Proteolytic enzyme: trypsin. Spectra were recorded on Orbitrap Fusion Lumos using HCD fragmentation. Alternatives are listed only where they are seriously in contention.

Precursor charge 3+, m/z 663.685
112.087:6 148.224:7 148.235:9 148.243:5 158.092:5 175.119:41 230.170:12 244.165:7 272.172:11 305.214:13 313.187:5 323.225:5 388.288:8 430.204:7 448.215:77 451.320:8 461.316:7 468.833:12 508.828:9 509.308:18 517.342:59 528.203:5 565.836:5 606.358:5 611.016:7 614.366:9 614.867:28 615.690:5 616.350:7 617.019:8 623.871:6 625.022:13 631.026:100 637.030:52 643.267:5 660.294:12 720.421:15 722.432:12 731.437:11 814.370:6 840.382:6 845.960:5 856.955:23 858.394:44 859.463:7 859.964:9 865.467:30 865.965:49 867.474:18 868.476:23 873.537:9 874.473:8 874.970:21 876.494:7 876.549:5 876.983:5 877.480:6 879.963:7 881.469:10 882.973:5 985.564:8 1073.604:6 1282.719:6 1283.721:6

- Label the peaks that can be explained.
  y1+ 175.119; y4+ 448.215; y6+ 660.294; y8+ 858.394; b1+ 461.316; y1-NH3+ 158.092; y4-H2O+ 430.204; y6-NH3+ 643.267; y8-H2O+ 840.382; b4-H3PO4++ 517.342; b8-H3PO4++ 722.432; p-H3PO4+++ 631.026; R-NH3 immonium 112.087; cleaved tag 305.214

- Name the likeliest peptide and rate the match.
  [+304.2071]-RAK[+304.2071]S[+79.9663]PTPDGSER
Reliability: confident